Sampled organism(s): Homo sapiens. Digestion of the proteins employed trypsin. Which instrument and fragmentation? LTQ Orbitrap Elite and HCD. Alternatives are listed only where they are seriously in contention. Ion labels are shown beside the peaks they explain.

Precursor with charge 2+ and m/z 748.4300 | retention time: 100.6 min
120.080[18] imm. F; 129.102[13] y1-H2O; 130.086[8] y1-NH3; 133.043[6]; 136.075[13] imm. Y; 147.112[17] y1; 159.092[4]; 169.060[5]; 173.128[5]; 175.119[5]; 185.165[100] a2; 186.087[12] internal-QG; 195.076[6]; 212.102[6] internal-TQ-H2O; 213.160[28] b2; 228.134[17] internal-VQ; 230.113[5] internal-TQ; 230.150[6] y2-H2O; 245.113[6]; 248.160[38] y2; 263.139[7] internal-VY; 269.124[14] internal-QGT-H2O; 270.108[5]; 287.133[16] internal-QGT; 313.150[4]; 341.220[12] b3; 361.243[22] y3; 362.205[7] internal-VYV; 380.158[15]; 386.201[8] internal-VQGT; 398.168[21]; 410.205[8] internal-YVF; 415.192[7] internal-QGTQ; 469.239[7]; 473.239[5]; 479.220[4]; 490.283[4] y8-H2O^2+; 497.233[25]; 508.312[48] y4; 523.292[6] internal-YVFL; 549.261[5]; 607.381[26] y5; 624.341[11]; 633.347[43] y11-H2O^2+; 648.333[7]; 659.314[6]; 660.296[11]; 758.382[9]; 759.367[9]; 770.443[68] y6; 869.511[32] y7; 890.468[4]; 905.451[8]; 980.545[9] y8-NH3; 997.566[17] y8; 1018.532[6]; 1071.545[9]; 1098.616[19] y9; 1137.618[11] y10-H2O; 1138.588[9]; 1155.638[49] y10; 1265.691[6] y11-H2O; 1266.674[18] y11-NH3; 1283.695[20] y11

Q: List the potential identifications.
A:
1) LVQGTQVYVFLTK - confident

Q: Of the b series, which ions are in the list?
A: b2 and b3.

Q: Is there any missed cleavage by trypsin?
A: No.

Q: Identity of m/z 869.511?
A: m/z 869.511 is due to y7, that is, the last 7 residues (VYVFLTK), charge 1+.